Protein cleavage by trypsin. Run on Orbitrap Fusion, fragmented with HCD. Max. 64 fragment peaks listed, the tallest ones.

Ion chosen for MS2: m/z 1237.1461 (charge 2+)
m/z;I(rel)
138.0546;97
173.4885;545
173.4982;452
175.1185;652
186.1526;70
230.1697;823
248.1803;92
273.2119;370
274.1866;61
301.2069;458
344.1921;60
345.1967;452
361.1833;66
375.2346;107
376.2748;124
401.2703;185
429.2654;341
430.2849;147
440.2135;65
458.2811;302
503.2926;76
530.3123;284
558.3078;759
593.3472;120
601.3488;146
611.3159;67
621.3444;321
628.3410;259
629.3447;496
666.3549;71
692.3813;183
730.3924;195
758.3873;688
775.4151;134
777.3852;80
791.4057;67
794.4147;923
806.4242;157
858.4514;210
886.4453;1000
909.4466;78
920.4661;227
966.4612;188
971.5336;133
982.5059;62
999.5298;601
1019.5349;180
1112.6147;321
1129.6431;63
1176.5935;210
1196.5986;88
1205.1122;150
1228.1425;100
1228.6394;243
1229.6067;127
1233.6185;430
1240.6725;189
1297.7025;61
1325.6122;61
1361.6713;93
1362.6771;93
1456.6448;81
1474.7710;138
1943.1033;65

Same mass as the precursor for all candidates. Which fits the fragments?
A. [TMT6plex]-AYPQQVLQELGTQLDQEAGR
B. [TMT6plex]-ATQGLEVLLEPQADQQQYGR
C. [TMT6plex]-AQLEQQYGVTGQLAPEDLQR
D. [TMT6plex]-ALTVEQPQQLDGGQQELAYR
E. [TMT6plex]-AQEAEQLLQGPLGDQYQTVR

E; [TMT6plex]-AQEAEQLLQGPLGDQYQTVR. Matched b and y ions stand at 2 for A, 3 for B, 4 for C, 2 for D and 23 for E.

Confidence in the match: near certain, 99%
Ions assigned: {"175.1185": "y1", "230.1697": "cleaved tag", "273.2119": "a1", "274.1866": "y2", "301.2069": "b1", "375.2346": "y3", "401.2703": "a2", "429.2654": "b2", "503.2926": "y4", "530.3123": "a3", "558.3078": "b3", "601.3488": "a4", "629.3447": "b4", "666.3549": "y5", "730.3924": "a5", "758.3873": "b5", "777.3852": "y6-NH3", "794.4147": "y6", "858.4514": "y15(2+)", "886.4453": "b6", "909.4466": "y7", "966.4612": "y8", "971.5336": "a7", "982.5059": "b7-NH3", "999.5298": "b7", "1112.6147": "b8", "1176.5935": "y10", "1228.1425": "precursor-H2O(2+)", "1228.6394": "precursor-NH3(2+)", "1233.6185": "y11", "1240.6725": "b9", "1297.7025": "b10", "1361.6713": "y12", "1362.6771": "y12 13C", "1474.7710": "y13"}